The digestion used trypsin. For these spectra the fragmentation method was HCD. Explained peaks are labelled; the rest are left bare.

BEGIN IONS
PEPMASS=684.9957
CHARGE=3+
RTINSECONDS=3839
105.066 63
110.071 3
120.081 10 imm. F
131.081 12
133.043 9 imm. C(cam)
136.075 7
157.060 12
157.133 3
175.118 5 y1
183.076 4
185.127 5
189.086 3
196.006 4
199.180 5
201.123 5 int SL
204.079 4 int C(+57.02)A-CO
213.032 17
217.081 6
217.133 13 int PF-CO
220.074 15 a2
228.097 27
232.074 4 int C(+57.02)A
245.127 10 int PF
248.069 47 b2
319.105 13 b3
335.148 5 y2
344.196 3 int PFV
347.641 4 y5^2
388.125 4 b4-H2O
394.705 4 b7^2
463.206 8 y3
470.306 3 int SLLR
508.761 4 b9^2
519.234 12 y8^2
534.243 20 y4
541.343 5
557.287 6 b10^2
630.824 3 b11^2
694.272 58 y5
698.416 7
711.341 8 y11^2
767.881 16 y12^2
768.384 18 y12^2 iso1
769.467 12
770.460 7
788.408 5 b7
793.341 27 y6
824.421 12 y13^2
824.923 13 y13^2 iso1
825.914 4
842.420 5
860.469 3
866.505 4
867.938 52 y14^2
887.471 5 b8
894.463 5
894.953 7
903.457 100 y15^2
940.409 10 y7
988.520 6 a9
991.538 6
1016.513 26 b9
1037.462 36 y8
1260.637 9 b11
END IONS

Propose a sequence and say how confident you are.
SC(+57.02)ASLLRVEPFVC(+57.02)AQC(+57.02)R
Confidence: 99%

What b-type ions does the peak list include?
b2, b3, b7, b8, b9, b10 and b11.